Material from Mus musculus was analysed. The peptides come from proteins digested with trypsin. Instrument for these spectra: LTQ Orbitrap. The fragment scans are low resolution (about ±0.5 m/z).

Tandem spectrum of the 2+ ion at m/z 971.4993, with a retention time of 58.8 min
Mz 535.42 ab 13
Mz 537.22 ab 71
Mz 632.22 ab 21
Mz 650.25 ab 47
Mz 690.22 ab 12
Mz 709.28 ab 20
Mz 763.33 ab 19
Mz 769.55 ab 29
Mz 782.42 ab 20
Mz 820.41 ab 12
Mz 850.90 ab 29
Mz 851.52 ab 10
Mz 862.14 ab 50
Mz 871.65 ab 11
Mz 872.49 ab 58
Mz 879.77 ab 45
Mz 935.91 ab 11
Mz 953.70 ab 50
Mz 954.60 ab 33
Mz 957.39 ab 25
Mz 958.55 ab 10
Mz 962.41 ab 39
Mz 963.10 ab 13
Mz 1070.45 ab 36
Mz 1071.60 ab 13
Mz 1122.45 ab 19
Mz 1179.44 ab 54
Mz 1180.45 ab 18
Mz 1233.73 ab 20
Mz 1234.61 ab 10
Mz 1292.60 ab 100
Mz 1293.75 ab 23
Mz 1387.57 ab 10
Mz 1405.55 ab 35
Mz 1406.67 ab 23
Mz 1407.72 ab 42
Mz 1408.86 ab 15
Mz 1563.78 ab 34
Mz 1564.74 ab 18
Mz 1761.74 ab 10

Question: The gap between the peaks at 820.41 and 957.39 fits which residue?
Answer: Observed difference: 136.98. Matching residue: histidine (H). Residue mass: 137.06.

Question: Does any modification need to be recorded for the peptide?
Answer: The answer is yes: a heavy SILAC label on R18.

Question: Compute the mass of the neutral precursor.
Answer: The neutral mass is 1940.984 Da, from (m/z − 1.00728) × 2.

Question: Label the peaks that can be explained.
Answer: [(537.22, "y4"), (709.28, "y6"), (872.49, "y7"), (1122.45, "y9"), (1179.44, "y10"), (1292.60, "y11"), (1407.72, "y12"), (1563.78, "y14"), (782.42, "y14^2+"), (850.90, "y15^2+"), (879.77, "y16^2+"), (935.91, "y17^2+"), (650.25, "b7"), (763.33, "b8"), (820.41, "b9"), (957.39, "b10"), (1070.45, "b11"), (1405.55, "b14"), (1761.74, "b17"), (632.22, "b7-18"), (1387.57, "b14-18"), (962.41, "precursor-18^2+"), (958.55, "b10 M+1"), (1071.60, "b11 M+1"), (1180.45, "y10 M+1"), (1293.75, "y11 M+1"), (1406.67, "b14 M+1"), (1408.86, "y12 M+1"), (1564.74, "y14 M+1")]

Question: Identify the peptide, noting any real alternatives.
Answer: ALGHGVDLGHIYGDNLER(+6.02)
Estimated probability: 99%

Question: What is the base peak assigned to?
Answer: m/z 1292.60 is assigned as y11, that is, the last 11 residues (LGHIYGDNLER), charge 1+.

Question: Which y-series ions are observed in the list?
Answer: y4, y6, y7, y9, y10, y11, y12, y14, y15, y16 and y17.